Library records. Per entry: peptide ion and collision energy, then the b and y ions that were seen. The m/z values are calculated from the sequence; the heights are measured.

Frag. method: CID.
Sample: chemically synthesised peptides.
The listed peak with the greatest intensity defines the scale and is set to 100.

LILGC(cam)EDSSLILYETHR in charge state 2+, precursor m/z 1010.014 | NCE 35
- 818.416|100 y6
- 896.930|85 y15++
- 705.331|62 y5
- 931.500|46 y7
- 1218.648|41 y10
- 542.268|35 y4
- 1201.613|30 b11
- 840.388|28 y14++
- 1333.675|25 y11
- 1131.616|21 y9
- 1044.584|19 y8
- 1462.717|17 y12
- 413.226|16 y3
- 1679.769|16 y14
- 888.413|16 b8
- 801.381|15 b7
- 975.445|15 b9
- 953.472|15 y16++
- 1088.529|14 b10
- 1314.697|11 b12
- 811.878|10 y13++
- 1477.761|8 b13
- 1844.910|7 b16
- 1622.748|7 y13
- 1792.853|6 y15
- 667.341|5 y11++
- 686.354|4 b6
- 1606.803|4 b14
- 557.312|4 b5
- 312.178|4 y2
- 922.959|3 b16++
- 397.281|2 b4
- 566.311|2 y9++
- 1707.851|1 b15
- 340.259|1 b3

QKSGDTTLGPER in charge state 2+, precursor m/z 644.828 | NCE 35
- 1032.496|100 y10
- 773.415|82 y7
- 458.236|74 y4
- 945.464|22 y9
- 571.320|22 y5
- 672.367|20 y6
- 580.799|18 y11++
- 401.214|16 y3
- 516.241|15 b5
- 888.442|10 y8
- 831.421|8 b8
- 1114.537|4 b11
- 617.289|4 b6
- 344.193|4 b3
- 257.161|3 b2
- 557.772|2 b11++
- 309.148|2 b6++
- 718.337|1 b7
- 1160.591|1 y11
- 304.162|1 y2
- 416.214|1 b8++
- 493.251|1 b10++
- 985.495|1 b10
- 387.211|1 y7++
- 359.672|1 b7++

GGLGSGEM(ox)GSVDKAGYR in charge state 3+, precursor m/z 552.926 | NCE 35
- 715.322|100 y14++
- 643.296|28 y12++
- 686.812|17 y13++
- 614.785|4 y11++
- 228.134|3 b3
- 771.865|3 y15++
- 372.188|2 b5
- 285.156|2 b4
- 476.746|1 y9++
- 466.241|1 y4
- 705.287|1 b8
- 355.185|1 y6++
- 395.204|1 y3
- 297.672|1 y5++
- 404.719|1 y7++
- 631.788|1 b14++
- 594.336|1 y5
- 709.363|1 y6
- 429.209|1 b6
- 448.235|1 y8++
- 660.298|1 b15++
- 741.830|1 b16++
- 800.375|1 y16++
- 338.182|1 y2
- 1063.436|1 b12
- 948.409|1 b11
- 175.119|1 y1
- 808.431|1 y7
- 849.341|1 b10
- 895.463|1 y8
- 198.106|1 y3++
- 558.252|1 b7
- 952.485|1 y9
- 1191.531|1 b13

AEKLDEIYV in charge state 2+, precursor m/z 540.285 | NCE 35
- 799.420|100 b7
- 481.745|87 b8++
- 281.150|65 y2
- 962.483|47 b8
- 686.336|16 b6
- 523.276|11 y4
- 879.482|11 y7
- 557.293|11 b5
- 394.234|8 y3
- 329.182|7 b3
- 201.087|5 b2
- 442.266|5 b4
- 751.387|3 y6
- 638.303|2 y5
- 400.213|2 b7++
- 440.245|1 y7++
- 221.637|1 b4++

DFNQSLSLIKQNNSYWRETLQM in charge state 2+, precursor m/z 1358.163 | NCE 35
- 1300.650|100 y21++
- 1697.806|79 y13
- 1569.711|52 y12
- 1213.567|46 y9
- 1441.653|44 y11
- 1274.674|33 b11
- 963.472|28 y7
- 1219.609|28 b20++
- 1810.891|28 y14
- 1327.610|24 y10
- 777.392|20 y6
- 1227.116|18 y20++
- 1126.535|16 y8
- 1112.543|16 b18++
- 1163.067|14 b19++
- 1018.520|13 b9
- 1923.974|12 y15
- 1062.549|11 y17++
- 905.436|11 b8
- 1006.007|11 y16++
- 1170.094|10 y19++
- 1388.717|8 b12
- 1502.760|7 b13
- 705.320|6 b6
- 592.236|6 b5
- 1146.615|5 b10
- 792.352|4 b7
- 962.491|4 y15++
- 505.204|3 b4
- 849.407|3 y13++
- 721.330|2 y11++
- 1752.855|2 b15
- 1938.934|2 b16
- 1589.792|1 b14
- 795.400|1 b14++
- 621.291|1 y5
- 785.359|1 y12++
- 492.249|1 y4
- 391.201|1 y3

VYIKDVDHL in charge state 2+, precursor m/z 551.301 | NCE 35
- 485.753|100 b8++
- 839.462|85 y7
- 726.378|71 y6
- 263.139|60 b2
- 501.766|52 y8++
- 598.283|48 y5
- 420.235|42 y7++
- 833.440|35 b7
- 483.256|20 y4
- 619.345|20 b5
- 269.161|19 y2
- 376.223|13 b3
- 718.413|9 b6
- 384.188|8 y3
- 363.693|7 y6++
- 242.132|6 y4++
- 970.499|4 b8
- 1002.525|4 y8
- 504.318|3 b4
- 417.224|1 b7++
- 310.176|1 b5++

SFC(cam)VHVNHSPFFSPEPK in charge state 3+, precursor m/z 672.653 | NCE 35
- 534.738|100 b9++
- 948.483|87 y8
- 474.745|67 y8++
- 891.425|59 y15++
- 886.896|49 b15++
- 761.875|29 y13++
- 1068.468|23 b9
- 491.222|22 b8++
- 244.166|20 y2
- 811.410|20 y14++
- 730.332|17 b12++
- 730.334|17 b6
- 704.361|16 y6
- 643.812|15 y11++
- 518.261|14 y9++
- 656.798|14 b11++
- 557.293|11 y5
- 395.138|9 b3
- 631.266|9 b5
- 981.436|9 b8
- 851.430|8 y7
- 693.346|7 y12++
- 1035.515|7 y9
- 583.264|7 b10++
- 773.848|7 b13++
- 470.261|5 y4
- 844.377|4 b7
- 235.108|4 b2
- 586.790|4 y10++
- 494.207|3 b4
- 822.375|2 b14++
- 426.219|1 y7++
- 1172.573|1 y10
- 1286.616|1 y11
- 316.136|1 b5++
- 373.208|1 y3
- 1459.658|1 b12
- 1546.690|1 b13
- 1312.589|1 b11
- 1385.685|1 y12
- 279.150|1 y5++
- 365.671|1 b6++
- 352.684|1 y6++

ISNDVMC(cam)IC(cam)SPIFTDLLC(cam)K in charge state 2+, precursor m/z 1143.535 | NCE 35
- 1353.654|100 y11
- 986.456|83 y16++
- 1106.591|79 y9
- 1626.769|55 y13
- 1193.623|46 y10
- 1757.809|42 y14
- 933.417|42 b8
- 1466.738|39 y12
- 896.455|31 y7
- 1009.539|22 y8
- 1537.685|22 b13
- 749.386|21 y6
- 1093.448|18 b9
- 1180.479|16 b10
- 533.312|15 y4
- 820.333|10 b7
- 648.339|9 y5
- 1043.477|8 y17++
- 1390.616|8 b12
- 1086.993|7 y18++
- 660.302|7 b6
- 1856.878|7 y15
- 733.873|6 y12++
- 1638.732|5 b14
- 529.262|4 b5
- 1971.905|3 y16
- 1979.927|3 b17
- 677.331|2 y11++
- 813.888|2 y13++
- 1753.759|2 b15
- 420.228|2 y3
- 1866.844|1 b16
- 430.193|1 b4

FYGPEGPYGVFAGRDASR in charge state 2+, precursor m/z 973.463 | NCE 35
- 676.839|100 y13++
- 1613.738|40 b15
- 333.188|21 y3
- 818.397|19 y16++
- 899.929|13 y17++
- 732.375|9 y7
- 842.891|7 b16++
- 886.407|7 b17++
- 448.215|6 y4
- 911.393|5 b8
- 789.887|5 y15++
- 879.443|5 y8
- 648.328|4 y12++
- 1352.671|4 y13
- 1498.711|4 b14
- 1771.807|4 b17
- 1214.552|4 b11
- 748.330|3 b7
- 518.270|3 y10++
- 1684.775|3 b16
- 604.316|3 y5
- 1285.589|3 b12
- 594.256|3 b5
- 1067.483|2 b10
- 1035.533|2 y10
- 741.360|2 y14++
- 661.338|2 y6
- 1198.596|2 y11
- 368.160|1 b3
- 311.139|1 b2
- 978.512|1 y9
- 1798.851|1 y17
- 1342.610|1 b13
- 1295.649|1 y12
- 1481.713|1 y14
- 465.213|1 b4
- 1578.766|1 y15
- 651.277|1 b6

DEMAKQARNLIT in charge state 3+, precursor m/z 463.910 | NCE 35
- 579.290|100 b10++
- 573.327|19 y10++
- 245.077|10 b2
- 376.117|8 b3
- 447.154|7 b4
- 507.806|6 y9++
- 522.748|3 b9++
- 575.249|2 b5
- 233.150|2 y2
- 408.240|2 y7++
- 472.288|1 y8++
- 352.158|1 b6++
- 616.378|1 y5
- 344.211|1 y6++
- 687.415|1 y6
- 346.234|1 y3
- 703.308|1 b6
- 815.473|1 y7
- 288.128|1 b5++
- 774.345|1 b7
- 930.446|1 b8
- 465.727|1 b8++
- 943.568|1 y8
- 1044.489|1 b9
- 1014.605|1 y9

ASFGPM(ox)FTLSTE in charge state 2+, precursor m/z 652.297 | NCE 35
- 968.455|100 b9
- 607.254|80 b6
- 855.371|71 b8
- 697.340|63 y6
- 449.224|44 y4
- 550.272|44 y5
- 336.140|37 y3
- 1156.534|36 b11
- 754.323|34 b7
- 1055.487|12 b10
- 249.108|9 y2
- 460.219|9 b5
- 998.450|9 y9
- 941.428|5 y8
- 844.376|5 y7
- 363.166|4 b4
- 306.145|3 b3
- 1232.550|1 y11
- 1145.518|1 y10

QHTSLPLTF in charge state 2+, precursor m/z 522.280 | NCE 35
- 439.740|100 b8++
- 477.271|66 y4
- 567.289|52 b5
- 777.425|35 b7
- 878.473|30 b8
- 267.134|27 y2
- 166.086|17 y1
- 778.435|13 y7
- 389.216|8 b7++
- 664.341|2 b6
- 367.172|2 b3
- 380.218|2 y3
- 266.125|2 b2
- 590.355|1 y5
- 454.204|1 b4
- 458.250|1 y8++
- 332.674|1 b6++
- 677.387|1 y6
- 284.148|1 b5++